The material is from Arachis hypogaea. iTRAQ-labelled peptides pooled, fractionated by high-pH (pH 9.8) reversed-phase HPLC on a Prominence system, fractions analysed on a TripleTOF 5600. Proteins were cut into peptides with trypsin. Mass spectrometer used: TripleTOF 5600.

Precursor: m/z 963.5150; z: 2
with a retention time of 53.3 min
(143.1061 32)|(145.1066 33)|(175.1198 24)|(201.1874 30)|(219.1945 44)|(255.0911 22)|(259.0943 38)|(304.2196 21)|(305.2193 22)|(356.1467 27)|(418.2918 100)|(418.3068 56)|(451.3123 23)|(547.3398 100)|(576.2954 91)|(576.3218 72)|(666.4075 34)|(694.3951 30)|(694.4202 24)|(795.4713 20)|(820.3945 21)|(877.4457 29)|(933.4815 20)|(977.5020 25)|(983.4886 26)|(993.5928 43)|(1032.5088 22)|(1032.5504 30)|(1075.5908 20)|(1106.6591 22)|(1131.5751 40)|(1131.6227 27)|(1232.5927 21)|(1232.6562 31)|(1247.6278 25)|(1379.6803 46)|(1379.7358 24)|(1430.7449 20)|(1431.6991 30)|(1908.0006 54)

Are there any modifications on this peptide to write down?
Yes. Present: an iTRAQ 8-plex tag on the N-terminus.

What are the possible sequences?
(+304.21)-LEFTVVLEDVTSNR
Confidence: firm

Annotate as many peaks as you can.
m/z 175.12: y1
m/z 418.29: b1
m/z 547.34: b2
m/z 576.32: y5
m/z 666.41: a3
m/z 694.42: b3
m/z 795.47: b4
m/z 820.39: y7
m/z 933.48: y8
m/z 993.59: b6
m/z 1032.55: y9
m/z 1106.66: b7
m/z 1131.62: y10
m/z 1232.66: y11
m/z 1379.74: y12

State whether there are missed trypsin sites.
No.

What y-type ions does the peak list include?
y1, y5, y7, y8, y9, y10, y11 and y12.

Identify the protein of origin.
Protein argonaute (Ahy_A07g031552, A0A445C479), residues 136 to 149.